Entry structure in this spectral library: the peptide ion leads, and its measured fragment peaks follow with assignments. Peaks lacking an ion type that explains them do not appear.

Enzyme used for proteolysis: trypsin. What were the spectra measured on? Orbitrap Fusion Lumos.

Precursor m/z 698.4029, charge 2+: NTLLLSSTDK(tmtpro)
216.098	46	b2
227.175	10	int. LL
301.187	27	a3
305.215	11	intact tag
311.171	33	b3-H2O
329.181	83	b3
414.271	8	a4
424.256	9	b4-H2O
425.239	4	b4-NH3
442.266	34	b4
451.320	57	y1
566.347	34	y2
667.394	31	y3
754.426	49	y4
823.451	7	y5-H2O
841.458	100	y5
936.528	5	y6-H2O
954.542	52	y6
1067.628	23	y7
Est. probability: 0.99

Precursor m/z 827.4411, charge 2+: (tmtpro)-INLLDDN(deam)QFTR
175.119	12	y1
259.140	4	y2-NH3
305.214	11	intact tag
390.304	11	a1
406.208	6	y3-NH3
418.298	23	b1
423.232	5	y3
532.342	12	b2
533.281	10	y4-H2O
534.265	9	y4-NH3
551.293	100	y4
645.425	12	b3
648.310	11	y5-H2O
666.320	53	y5
758.513	8	b4
781.344	24	y6
818.438	3	precursor-H2O++
818.926	4	precursor-NH3++
873.536	11	b5
896.375	5	y7
988.565	11	b6
1103.593	15	b7
1236.591	9	y10
Est. probability: 0.99

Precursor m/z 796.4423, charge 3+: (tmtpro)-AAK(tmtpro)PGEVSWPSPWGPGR
305.213	26	intact tag
369.186	10	y4-NH3
376.251	46	b1
386.213	17	y4
440.300	51	b3++
447.287	42	b2
581.855	25	b6++
669.346	34	y6
758.935	23	b9-H2O++
853.430	87	y8
879.581	20	b3
1039.495	23	y9
1126.528	24	y10
1127.537	24	y10 iso1
1225.605	18	y11
1508.730	75	y14
1509.726	100	y14 iso1
Est. probability: 0.99